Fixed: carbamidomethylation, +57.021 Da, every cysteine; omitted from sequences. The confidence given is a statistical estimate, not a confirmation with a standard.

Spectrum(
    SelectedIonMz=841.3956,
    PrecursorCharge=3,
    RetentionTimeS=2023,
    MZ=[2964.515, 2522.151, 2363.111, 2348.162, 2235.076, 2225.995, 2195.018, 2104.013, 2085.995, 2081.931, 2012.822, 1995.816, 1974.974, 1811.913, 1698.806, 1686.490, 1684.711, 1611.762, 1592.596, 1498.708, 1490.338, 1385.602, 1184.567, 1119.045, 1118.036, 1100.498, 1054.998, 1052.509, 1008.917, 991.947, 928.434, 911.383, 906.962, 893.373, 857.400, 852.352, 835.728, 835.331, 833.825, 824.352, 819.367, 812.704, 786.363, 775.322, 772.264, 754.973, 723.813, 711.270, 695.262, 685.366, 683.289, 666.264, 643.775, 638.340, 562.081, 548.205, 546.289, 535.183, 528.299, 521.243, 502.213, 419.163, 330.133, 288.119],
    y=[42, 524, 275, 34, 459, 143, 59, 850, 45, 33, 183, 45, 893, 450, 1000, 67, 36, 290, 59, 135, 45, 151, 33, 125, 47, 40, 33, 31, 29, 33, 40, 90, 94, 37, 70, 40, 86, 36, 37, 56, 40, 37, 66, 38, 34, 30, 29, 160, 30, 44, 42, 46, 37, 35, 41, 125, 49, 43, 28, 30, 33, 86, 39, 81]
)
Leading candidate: SAEMEYISLIVNEDAAHDCVQK - 99%
Mods: only the fixed ones | Chemical formula: C106H168N28O39S2 | Mass error: +7.3 ppm | Matched intensity: 66% | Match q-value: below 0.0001
What each peak is: y15 = 1698.806 | y17 = 1974.974 | y18 = 2104.013 | y19 = 2235.076 | y16 = 1811.913 | y14 = 1611.762 | b6 = 711.270 | y12 = 1385.602 | y13 = 1498.708 | b5 = 548.205 | b8 = 911.383 | b4 = 419.163 | prec-NH3³⁺ = 835.728 | b3 = 288.119 | y7 = 857.400 | y6 = 786.363 | b7 = 824.352 | y19²⁺ = 1118.036 | y18-H2O = 2085.995 | y8 = 928.434 | y11²⁺ = 643.775 | b8-H2O = 893.373 | y18²⁺ = 1052.509

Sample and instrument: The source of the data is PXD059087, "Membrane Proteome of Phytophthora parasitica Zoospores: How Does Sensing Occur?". The sample was obtained from Phytophthora nicotianae. Sample conditions: material: zoospore flagella membrane fraction; time: zoospore stage; medium: V8 liquid medium, then 2% water agar for 7 days, zoospores released in water; extract: membrane-enriched (Mem-PER), SDS-PAGE gel band in-gel tryptic digest. The peptides come from proteins digested with trypsin. Mass spectrometer used: timsTOF Pro.